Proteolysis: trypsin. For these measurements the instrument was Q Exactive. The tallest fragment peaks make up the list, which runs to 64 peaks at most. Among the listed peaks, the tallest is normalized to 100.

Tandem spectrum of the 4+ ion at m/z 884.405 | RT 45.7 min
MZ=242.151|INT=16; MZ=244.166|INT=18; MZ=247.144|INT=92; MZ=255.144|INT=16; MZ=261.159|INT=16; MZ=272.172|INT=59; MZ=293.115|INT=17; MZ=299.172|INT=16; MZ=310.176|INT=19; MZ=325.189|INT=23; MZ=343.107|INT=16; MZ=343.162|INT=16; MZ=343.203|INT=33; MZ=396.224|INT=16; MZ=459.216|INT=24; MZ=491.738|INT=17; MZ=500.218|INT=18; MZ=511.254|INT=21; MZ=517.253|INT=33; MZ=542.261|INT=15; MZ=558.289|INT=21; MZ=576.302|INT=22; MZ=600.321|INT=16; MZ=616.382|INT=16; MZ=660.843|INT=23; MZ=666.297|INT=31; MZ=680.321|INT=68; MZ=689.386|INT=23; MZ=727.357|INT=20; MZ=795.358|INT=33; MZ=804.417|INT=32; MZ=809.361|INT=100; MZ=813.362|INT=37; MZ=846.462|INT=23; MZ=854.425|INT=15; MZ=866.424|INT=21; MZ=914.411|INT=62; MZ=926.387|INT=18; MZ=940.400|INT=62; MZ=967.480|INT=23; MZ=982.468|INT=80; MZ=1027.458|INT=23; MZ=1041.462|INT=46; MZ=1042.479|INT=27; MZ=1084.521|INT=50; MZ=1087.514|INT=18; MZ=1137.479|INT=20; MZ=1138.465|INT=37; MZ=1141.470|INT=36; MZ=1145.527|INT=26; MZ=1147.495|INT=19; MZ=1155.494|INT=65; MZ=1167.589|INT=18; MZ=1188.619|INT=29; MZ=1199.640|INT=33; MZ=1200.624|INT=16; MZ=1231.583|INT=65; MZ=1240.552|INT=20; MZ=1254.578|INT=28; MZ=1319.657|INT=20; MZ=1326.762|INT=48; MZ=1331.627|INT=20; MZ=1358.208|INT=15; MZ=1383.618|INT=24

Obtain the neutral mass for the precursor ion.
3533.591 Da [(m/z − 1.00728) × 4].

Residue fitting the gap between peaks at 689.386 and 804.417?
The residue matching the gap of 115.031 is aspartate (D), residue mass 115.027.

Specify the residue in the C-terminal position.
It is arginine (R).

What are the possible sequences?
VFVTEIDPINALQAC[+57.0215]MEGYEVNTMEYC[+71.0371]APR, fairly confident

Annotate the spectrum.
int. LQ 242.151 | b2 247.144 | y2-NH3 255.144 | y2 272.172 | int. YE 293.115 | int. INA 299.172 | int. PIN 325.189 | int. EVN 343.162 | y3 343.203 | int. PINA 396.224 | y4 517.253 | b5-H2O 558.289 | b5 576.302 | y5 680.321 | b6 689.386 | b7 804.417 | y6 809.361 | y7 940.400 | y8 1041.462 | y9-H2O 1137.479 | y9-NH3 1138.465 | y9 1155.494 | b11 1199.640 | y10 1254.578 | y11 1383.618

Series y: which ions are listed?
y2, y3, y4, y5, y6, y7, y8, y9, y10 and y11.